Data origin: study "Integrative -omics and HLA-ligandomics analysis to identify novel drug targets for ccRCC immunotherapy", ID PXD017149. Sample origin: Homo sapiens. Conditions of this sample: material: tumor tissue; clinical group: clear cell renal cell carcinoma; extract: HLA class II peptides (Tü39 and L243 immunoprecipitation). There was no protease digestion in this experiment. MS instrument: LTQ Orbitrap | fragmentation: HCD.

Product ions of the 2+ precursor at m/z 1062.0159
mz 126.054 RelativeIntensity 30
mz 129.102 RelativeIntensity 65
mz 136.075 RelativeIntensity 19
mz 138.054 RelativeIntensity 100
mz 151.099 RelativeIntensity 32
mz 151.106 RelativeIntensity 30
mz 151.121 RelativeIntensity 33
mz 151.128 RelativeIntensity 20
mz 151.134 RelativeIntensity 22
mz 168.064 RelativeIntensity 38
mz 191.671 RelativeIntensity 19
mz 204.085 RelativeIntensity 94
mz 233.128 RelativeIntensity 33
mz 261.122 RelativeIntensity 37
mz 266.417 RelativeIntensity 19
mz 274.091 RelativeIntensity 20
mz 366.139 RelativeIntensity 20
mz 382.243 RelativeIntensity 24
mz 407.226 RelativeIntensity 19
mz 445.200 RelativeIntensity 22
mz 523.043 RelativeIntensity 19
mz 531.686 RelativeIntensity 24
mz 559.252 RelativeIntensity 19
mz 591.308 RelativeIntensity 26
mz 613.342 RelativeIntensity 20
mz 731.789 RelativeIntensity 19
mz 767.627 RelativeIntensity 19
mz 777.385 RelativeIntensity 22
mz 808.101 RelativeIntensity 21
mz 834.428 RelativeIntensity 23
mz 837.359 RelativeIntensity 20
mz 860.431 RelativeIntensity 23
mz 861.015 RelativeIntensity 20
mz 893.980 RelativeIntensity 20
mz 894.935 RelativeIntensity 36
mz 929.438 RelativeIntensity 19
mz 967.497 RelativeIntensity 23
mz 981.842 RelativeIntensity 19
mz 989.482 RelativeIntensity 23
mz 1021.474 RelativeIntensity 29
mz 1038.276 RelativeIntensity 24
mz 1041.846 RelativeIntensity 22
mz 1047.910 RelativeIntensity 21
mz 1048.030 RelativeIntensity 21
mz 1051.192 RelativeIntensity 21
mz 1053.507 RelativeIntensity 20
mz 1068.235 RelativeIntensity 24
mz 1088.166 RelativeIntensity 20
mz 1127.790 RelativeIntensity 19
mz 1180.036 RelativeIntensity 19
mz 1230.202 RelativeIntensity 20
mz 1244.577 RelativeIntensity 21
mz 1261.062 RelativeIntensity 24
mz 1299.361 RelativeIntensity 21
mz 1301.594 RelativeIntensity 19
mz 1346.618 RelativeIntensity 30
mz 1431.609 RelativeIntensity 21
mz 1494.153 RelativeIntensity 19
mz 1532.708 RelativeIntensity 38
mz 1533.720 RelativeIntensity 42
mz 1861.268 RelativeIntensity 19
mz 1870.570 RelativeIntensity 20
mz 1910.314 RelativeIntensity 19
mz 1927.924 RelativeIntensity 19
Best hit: YPVGKFFQYDTWKQSTQ, 90%
PTMs: none
Theoretical neutral mass: 2122.0160 Da
Share of listed intensity explained: 20%
From protein: Insulin-like growth factor 2 (IGF2, P01344)
Location: 108-124
Organism: Homo sapiens
Observed mass: 2122.017 Da
Stretches of unproven order: Y1-P2, V3-Q8, Y9-T11, K13-Q14, S15-Q17
Peak labels: 1533.720 (b12 13C), 1532.708 (b12), 261.122 (b2), 894.935 (b14(2+)), 233.128 (a2), 591.308 (y5), 382.243 (internal PVGK), 967.497 (b8), 777.385 (y6), 445.200 (y4-H2O), 136.075 (imm. Y), 929.438 (b15-H2O(2+))